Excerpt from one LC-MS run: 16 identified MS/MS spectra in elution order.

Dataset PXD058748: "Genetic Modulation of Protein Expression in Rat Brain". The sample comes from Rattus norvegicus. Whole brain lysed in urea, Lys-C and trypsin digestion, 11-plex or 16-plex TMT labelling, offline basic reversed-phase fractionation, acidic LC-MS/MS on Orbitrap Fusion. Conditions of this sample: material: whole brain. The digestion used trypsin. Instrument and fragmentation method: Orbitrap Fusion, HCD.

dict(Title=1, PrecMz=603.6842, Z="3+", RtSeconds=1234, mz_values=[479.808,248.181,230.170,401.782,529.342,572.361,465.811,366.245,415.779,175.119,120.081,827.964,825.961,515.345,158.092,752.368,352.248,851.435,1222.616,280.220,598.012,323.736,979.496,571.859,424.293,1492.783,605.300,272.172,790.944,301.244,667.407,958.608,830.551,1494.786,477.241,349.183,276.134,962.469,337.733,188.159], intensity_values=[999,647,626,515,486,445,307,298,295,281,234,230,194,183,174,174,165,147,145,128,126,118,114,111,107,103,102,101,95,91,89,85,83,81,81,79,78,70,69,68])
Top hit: [TMT6plex]-K[TMT6plex]SGVQVFQQSSR
Conf.: 99%
Monoisotopic mass: 1808.0310 Da | Explained intensity: 56% | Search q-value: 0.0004 | Species: Rattus norvegicus | Stretches of unproven order: none
Annotation:
175.119	y1
349.183	y3
477.241	y4
605.300	y5
752.368	y6
851.435	y7
979.496	y8
1222.616	y11
337.733	b2^2+
366.245	b3^2+
830.551	b4
415.779	b4^2+
958.608	b5
479.808	b5^2+
529.342	b6^2+
158.092	y1-17
962.469	y8-17
598.012	precursor-17^3+
276.134	int. FQ
120.081	immonium F
230.170	whole tag

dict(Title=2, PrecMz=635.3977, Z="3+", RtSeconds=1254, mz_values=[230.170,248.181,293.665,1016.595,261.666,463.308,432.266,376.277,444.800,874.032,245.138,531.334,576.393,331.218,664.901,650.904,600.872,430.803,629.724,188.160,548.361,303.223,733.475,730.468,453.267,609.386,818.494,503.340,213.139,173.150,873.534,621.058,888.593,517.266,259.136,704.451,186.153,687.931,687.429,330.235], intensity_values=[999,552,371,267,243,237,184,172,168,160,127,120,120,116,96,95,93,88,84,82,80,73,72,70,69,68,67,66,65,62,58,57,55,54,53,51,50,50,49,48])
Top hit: [TMT6plex]-TTVK[TMT6plex]PTNQLSK[TMT6plex]
Conf.: 99%
Monoisotopic mass: 1903.1711 Da | Explained intensity: 55% | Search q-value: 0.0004 | Stretches of unproven order: P5-T6
Annotation:
376.277	y1
463.308	y2
576.393	y3
704.451	y4
818.494	y5
1016.595	y7
687.429	y8^2+
331.218	b1
432.266	b2
531.334	b3
888.593	b4
444.800	b4^2+
600.872	b7^2+
664.901	b8^2+
303.223	a1
503.340	a3
629.724	precursor-17^3+
230.170	whole tag
687.931	y8^2+ 13C

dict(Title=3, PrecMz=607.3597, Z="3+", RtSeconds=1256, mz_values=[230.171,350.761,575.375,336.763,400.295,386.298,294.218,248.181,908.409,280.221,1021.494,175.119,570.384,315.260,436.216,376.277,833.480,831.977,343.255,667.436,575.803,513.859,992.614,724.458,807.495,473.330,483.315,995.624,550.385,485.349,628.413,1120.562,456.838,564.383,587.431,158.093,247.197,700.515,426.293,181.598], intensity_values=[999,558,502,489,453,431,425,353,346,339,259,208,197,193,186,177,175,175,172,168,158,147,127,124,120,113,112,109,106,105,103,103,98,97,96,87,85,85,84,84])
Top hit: [TMT6plex]-K[TMT6plex]LVIGGTQESSSR
Conf.: 99%
Monoisotopic mass: 1819.0569 Da | Explained intensity: 49% | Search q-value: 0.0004 | Stretches of unproven order: none
Annotation:
175.119	y1
436.216	y4
908.409	y9
1021.494	y10
1120.562	y11
587.431	b1
294.218	b1^2+
700.515	b2
350.761	b2^2+
400.295	b3^2+
456.838	b4^2+
485.349	b5^2+
513.859	b6^2+
564.383	b7^2+
628.413	b8^2+
158.093	y1-17
230.171	whole tag

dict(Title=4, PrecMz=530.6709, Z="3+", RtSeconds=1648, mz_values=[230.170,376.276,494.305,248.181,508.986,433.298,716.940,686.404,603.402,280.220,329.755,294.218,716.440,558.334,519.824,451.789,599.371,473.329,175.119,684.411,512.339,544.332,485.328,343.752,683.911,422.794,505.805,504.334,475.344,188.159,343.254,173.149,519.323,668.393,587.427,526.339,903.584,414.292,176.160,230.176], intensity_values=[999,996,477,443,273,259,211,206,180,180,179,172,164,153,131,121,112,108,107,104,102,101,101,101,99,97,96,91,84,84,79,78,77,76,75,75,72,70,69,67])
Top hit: [TMT6plex]-K[TMT6plex]VWDQVK[TMT6plex]
Conf.: 98%
Monoisotopic mass: 1588.9909 Da | Explained intensity: 45% | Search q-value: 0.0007 | Stretches of unproven order: W3-D4
Annotation:
376.276	y1
475.344	y2
603.402	y3
587.427	b1
294.218	b1^2+
343.752	b2^2+
494.305	b4^2+
558.334	b5^2+
230.170	whole tag

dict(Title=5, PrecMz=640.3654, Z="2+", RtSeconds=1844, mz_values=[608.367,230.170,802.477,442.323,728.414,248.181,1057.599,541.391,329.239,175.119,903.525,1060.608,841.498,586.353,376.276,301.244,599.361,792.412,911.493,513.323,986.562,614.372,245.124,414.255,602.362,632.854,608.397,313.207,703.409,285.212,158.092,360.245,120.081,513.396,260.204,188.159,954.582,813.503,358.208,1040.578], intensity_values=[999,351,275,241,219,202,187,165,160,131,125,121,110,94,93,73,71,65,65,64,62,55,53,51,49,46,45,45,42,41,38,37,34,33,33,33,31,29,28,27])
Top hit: [TMT6plex]-M[Oxidation]TVTNLLSR
Conf.: 99%
Monoisotopic mass: 1278.7169 Da | Explained intensity: 58% | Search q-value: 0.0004 | Species: Rattus norvegicus | Stretches of unproven order: L6-S8
Annotation:
175.119	y1
602.362	y5
703.409	y6
802.477	y7
903.525	y8
792.412	b5
158.092	y1-17
245.124	y2-17
358.208	y3-17
414.255	b2-64
513.323	b3-64
614.372	b4-64
728.414	b5-64
841.498	b6-64
954.582	b7-64
608.367	precursor-64^2+
230.170	whole tag

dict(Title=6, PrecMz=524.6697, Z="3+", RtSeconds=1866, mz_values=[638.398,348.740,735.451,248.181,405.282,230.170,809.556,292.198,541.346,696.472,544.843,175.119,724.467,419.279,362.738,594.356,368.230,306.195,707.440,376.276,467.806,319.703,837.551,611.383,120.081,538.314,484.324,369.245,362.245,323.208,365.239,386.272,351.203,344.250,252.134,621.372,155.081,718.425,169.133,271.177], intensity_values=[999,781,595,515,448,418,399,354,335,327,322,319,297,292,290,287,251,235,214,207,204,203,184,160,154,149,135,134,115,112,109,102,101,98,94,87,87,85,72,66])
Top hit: [TMT6plex]-RPGALLPPGPVLR
Conf.: 99%
Monoisotopic mass: 1570.9874 Da | Explained intensity: 69% | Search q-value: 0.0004 | Species: Rattus norvegicus | Stretches of unproven order: P2-A4, P10-L12
Annotation:
175.119	y1
484.324	y4
541.346	y5
271.177	y5^2+
638.398	y6
319.703	y6^2+
735.451	y7
368.230	y7^2+
386.272	b1
611.383	b4
306.195	b4^2+
724.467	b5
362.738	b5^2+
837.551	b6
419.279	b6^2+
467.806	b7^2+
544.843	b9^2+
621.372	y6-17
718.425	y7-17
594.356	b4-17
707.440	b5-17
696.472	a5
809.556	a6
155.081	int. PG
252.134	int. PPG
351.203	int. PGPV
230.170	whole tag

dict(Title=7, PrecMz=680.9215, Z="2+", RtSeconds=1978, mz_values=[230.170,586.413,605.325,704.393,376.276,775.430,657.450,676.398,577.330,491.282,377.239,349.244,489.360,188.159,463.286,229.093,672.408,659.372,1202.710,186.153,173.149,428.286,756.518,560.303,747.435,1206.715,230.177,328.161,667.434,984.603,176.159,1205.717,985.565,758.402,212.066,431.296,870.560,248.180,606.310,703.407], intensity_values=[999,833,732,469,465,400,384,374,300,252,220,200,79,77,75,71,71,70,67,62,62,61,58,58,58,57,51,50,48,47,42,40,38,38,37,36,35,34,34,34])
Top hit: [TMT6plex]-FNNVAPLK[TMT6plex]
Conf.: 99%
Monoisotopic mass: 1359.8280 Da | Explained intensity: 88% | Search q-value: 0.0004 | Species: Rattus norvegicus | Stretches of unproven order: none
Annotation:
376.276	y1
489.360	y2
586.413	y3
657.450	y4
756.518	y5
870.560	y6
984.603	y7
377.239	b1
491.282	b2
605.325	b3
704.393	b4
775.430	b5
985.565	b7
758.402	b5-17
349.244	a1
463.286	a2
577.330	a3
676.398	a4
747.435	a5
672.408	precursor-17^2+
229.093	int. NN
328.161	int. NNV
230.170	whole tag

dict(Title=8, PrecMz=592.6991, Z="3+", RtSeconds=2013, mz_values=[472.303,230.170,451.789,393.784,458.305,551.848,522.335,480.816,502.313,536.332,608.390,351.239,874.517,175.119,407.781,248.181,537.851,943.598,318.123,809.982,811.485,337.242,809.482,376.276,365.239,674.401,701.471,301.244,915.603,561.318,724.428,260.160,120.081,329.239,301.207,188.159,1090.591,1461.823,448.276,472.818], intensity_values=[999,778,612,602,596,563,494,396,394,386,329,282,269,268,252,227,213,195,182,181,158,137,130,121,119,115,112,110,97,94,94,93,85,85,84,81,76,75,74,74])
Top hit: [TMT6plex]-VK[TMT6plex]TDTVIILC[Carbamidomethyl]R
Conf.: 99%
Monoisotopic mass: 1775.0745 Da | Explained intensity: 39% | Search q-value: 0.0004 | Species: Rattus norvegicus | Stretches of unproven order: T3-D4, I8-C10
Annotation:
175.119	y1
561.318	y4
674.401	y5
874.517	y7
1090.591	y9
724.428	y10^2+
329.239	b1
451.789	b4^2+
502.313	b5^2+
551.848	b6^2+
608.390	b7^2+
318.123	y2-17
301.244	a1
230.170	whole tag

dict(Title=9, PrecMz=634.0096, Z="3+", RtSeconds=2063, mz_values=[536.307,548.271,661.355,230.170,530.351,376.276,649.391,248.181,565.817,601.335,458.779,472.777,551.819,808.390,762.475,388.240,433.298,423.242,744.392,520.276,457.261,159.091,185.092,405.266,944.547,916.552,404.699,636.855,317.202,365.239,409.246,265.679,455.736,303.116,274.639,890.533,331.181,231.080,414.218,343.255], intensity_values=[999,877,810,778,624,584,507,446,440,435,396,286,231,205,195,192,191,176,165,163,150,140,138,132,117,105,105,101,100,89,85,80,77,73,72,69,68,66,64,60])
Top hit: [TMT6plex]-SAC[Carbamidomethyl]LM[Oxidation]TTQLIC[Carbamidomethyl]K[TMT6plex]
Conf.: 99%
Monoisotopic mass: 1899.0034 Da | Explained intensity: 53% | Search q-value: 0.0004 | Species: Rattus norvegicus | Stretches of unproven order: none
Annotation:
376.276	y1
536.307	y2
649.391	y3
762.475	y4
890.533	y5
317.202	b1
388.240	b2
548.271	b3
661.355	b4
808.390	b5
744.392	b5-64
520.276	a3
230.170	whole tag

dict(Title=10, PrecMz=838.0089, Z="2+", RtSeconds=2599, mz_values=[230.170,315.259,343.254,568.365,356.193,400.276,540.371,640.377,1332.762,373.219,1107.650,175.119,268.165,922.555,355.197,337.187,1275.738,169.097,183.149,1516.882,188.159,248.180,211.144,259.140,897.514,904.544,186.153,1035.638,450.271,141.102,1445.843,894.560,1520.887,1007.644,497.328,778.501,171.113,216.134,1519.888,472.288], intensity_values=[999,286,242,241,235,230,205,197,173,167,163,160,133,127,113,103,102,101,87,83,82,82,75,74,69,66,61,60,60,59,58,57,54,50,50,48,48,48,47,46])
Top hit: [TMT6plex]-LGPAPLGSLPAVPTR
Conf.: 99%
Monoisotopic mass: 1674.0031 Da | Explained intensity: 87% | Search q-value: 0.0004 | Species: Rattus norvegicus | Stretches of unproven order: P5-L6, G7-S8, P10-A11, P13-T14
Annotation:
175.119	y1
373.219	y3
472.288	y4
640.377	y6
897.514	y9
1107.650	y11
1275.738	y13
1332.762	y14
343.254	b1
400.276	b2
497.328	b3
568.365	b4
778.501	b6
922.555	b8
1035.638	b9
259.140	y2-17
356.193	y3-17
904.544	b8-18
315.259	a1
540.371	a4
894.560	a8
1007.644	a9
141.102	int. PA-28
169.097	int. PA
171.113	int. LG
183.149	int. PL-28
211.144	int. PL
268.165	int. PLG
355.197	int. PLGS
230.170	whole tag

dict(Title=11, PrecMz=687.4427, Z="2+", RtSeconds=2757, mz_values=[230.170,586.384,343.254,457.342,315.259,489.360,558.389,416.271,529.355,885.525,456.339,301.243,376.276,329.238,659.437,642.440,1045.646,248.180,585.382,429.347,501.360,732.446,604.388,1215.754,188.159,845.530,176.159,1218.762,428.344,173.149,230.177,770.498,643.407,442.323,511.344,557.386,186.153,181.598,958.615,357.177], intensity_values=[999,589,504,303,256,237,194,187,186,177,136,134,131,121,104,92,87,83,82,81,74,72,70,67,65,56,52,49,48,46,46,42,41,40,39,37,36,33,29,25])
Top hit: [TMT6plex]-VSLLQDLK[TMT6plex]
Conf.: 99%
Monoisotopic mass: 1372.8695 Da | Explained intensity: 49% | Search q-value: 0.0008 | Species: Rattus norvegicus | Stretches of unproven order: none
Annotation:
376.276	y1
489.360	y2
604.388	y3
732.446	y4
845.530	y5
958.615	y6
1045.646	y7
329.238	b1
416.271	b2
529.355	b3
642.440	b4
770.498	b5
885.525	b6
511.344	b3-18
301.243	a1
501.360	a3
357.177	int. LQD
230.170	whole tag

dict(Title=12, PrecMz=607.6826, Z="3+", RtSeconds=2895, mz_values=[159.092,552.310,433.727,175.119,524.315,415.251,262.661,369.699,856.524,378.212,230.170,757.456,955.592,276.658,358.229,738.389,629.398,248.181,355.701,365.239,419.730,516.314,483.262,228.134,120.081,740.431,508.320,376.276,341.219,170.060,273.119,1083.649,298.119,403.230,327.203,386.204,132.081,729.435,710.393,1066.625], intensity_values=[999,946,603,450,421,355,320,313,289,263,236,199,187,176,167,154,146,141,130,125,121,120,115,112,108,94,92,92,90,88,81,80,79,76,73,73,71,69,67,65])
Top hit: [TMT6plex]-QGHWQVVQLLLDR
Conf.: 99%
Monoisotopic mass: 1820.0260 Da | Explained intensity: 80% | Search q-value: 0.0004 | Species: Rattus norvegicus | Stretches of unproven order: L11-D12
Annotation:
175.119	y1
403.230	y3
516.314	y4
629.398	y5
757.456	y6
856.524	y7
955.592	y8
1083.649	y9
358.229	b1
415.251	b2
552.310	b3
276.658	b3^2+
738.389	b4
369.699	b4^2+
433.727	b5^2+
483.262	b6^2+
273.119	y2-17
386.204	y3-17
740.431	y6-17
1066.625	y9-17
524.315	a3
710.393	a4
228.134	int. QV
327.203	int. QVV
341.219	int. VQL
159.092	immonium W
230.170	whole tag

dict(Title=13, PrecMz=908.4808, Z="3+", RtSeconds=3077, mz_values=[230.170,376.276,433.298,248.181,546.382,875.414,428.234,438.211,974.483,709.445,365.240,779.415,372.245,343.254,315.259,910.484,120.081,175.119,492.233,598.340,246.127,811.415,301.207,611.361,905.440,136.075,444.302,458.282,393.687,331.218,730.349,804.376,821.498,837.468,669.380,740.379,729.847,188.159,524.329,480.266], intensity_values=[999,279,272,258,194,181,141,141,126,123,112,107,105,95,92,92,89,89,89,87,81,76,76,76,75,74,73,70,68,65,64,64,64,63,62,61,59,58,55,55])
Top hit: [TMT6plex]-M[Oxidation]DPTNAVANNNAAVC[Carbamidomethyl]LLYLGK[TMT6plex]
Conf.: 90%
Monoisotopic mass: 2722.4188 Da | Explained intensity: 55% | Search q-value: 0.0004 | Species: Rattus norvegicus | Stretches of unproven order: M1-D2, P3-N5, A8-L17
Annotation:
376.276	y1
433.298	y2
546.382	y3
709.445	y4
492.233	b2
804.376	b5
875.414	b6
974.483	b7
428.234	b2-64
740.379	b5-64
811.415	b6-64
910.484	b7-64
136.075	immonium Y
230.170	whole tag

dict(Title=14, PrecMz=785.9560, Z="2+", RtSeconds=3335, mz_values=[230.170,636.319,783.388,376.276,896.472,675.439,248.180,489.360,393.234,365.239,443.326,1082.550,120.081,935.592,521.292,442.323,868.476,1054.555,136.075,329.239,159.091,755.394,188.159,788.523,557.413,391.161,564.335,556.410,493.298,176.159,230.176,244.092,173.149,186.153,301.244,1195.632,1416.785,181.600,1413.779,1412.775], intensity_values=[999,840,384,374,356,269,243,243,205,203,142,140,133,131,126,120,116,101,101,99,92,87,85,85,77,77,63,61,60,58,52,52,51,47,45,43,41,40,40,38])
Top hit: [TMT6plex]-YQDFLWLK[TMT6plex]
Conf.: 99%
Monoisotopic mass: 1569.8961 Da | Explained intensity: 80% | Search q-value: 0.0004 | Species: Rattus norvegicus | Stretches of unproven order: none
Annotation:
376.276	y1
489.360	y2
675.439	y3
788.523	y4
935.592	y5
393.234	b1
521.292	b2
636.319	b3
783.388	b4
896.472	b5
1082.550	b6
1195.632	b7
365.239	a1
493.298	a2
755.394	a4
868.476	a5
1054.555	a6
244.092	int. QD
391.161	int. QDF
120.081	immonium F
136.075	immonium Y
159.091	immonium W
230.170	whole tag

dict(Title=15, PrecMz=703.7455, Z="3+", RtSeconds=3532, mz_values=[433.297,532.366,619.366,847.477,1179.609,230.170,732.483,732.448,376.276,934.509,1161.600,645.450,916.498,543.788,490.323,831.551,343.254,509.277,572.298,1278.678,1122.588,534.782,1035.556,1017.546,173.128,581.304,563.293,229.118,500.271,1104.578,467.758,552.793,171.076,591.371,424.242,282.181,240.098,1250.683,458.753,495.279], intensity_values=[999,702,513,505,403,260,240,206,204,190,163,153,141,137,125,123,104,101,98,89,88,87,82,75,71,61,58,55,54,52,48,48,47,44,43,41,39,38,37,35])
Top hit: [TMT6plex]-LFEIDSTSGVVSLVGK[TMT6plex]
Conf.: 99%
Monoisotopic mass: 2108.2135 Da | Explained intensity: 85% | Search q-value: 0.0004 | Species: Rattus norvegicus | Stretches of unproven order: none
Annotation:
376.276	y1
433.297	y2
532.366	y3
645.450	y4
732.483	y5
831.551	y6
343.254	b1
490.323	b2
619.366	b3
732.448	b4
847.477	b5
934.509	b6
1035.556	b7
1122.588	b8
1179.609	b9
1278.678	b10
916.498	b6-18
1017.546	b7-18
1104.578	b8-18
1161.600	b9-18
591.371	a3
1250.683	a10
229.118	int. ID
230.170	whole tag

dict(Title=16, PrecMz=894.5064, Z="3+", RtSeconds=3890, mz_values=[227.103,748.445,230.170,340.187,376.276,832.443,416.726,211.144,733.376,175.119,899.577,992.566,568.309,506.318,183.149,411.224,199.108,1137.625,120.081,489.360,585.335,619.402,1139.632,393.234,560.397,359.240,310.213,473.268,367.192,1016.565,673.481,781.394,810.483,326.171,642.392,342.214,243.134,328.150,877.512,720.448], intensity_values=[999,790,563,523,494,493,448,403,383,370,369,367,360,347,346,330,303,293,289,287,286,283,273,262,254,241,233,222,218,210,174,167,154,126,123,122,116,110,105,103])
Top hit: [TMT6plex]-YILEPFFIQC[Carbamidomethyl]EIPELAIK[TMT6plex]
Conf.: 99%
Monoisotopic mass: 2680.4956 Da | Explained intensity: 46% | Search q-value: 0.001 | Stretches of unproven order: P5-F6, I8-I12, P13-E14
Annotation:
376.276	y1
489.360	y2
560.397	y3
673.481	y4
899.577	y6
393.234	b1
506.318	b2
619.402	b3
748.445	b4
992.566	b6
1139.632	b7
720.448	a4
340.187	int. LEP
411.224	int. PELA
120.081	immonium F
230.170	whole tag